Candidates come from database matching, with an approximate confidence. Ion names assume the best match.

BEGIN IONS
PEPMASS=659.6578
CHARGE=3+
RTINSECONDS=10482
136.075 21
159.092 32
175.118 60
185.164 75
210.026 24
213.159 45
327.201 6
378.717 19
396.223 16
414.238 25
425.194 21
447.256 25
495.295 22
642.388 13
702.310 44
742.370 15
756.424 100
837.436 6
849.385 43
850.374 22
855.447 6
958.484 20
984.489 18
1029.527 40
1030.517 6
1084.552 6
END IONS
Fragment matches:
ion	m/z
y1+	175.118
y6+	756.424
y6++	378.717
y8+	958.484
y9+	1029.527
b5+	702.310
b6+	849.385
b6++	425.194
imm. W	159.092
Putative peptide: RMNWNFVASDPELIER - 90%
Mods: none
Chemical formula: C87H133N25O26S
Monoisotopic mass: 1975.9574 Da
Precursor error: -3.0 ppm
Intensity explained: 52%
Species: Pseudomonas putida
Observed mass: 1975.952 Da
Residues the ladder does not order: R1-N5, S9-D10, P11-E15

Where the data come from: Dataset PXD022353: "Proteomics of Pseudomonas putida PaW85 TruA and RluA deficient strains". Taxon: Pseudomonas putida KT2440. Sample details: strain: PaW85 (KT2440 isogenic); material: whole cells; genotype: rluA deletion; medium: M9 glucose + casamino acids; time: mid-log phase. The digest was prepared with trypsin. Spectra from LTQ Orbitrap XL.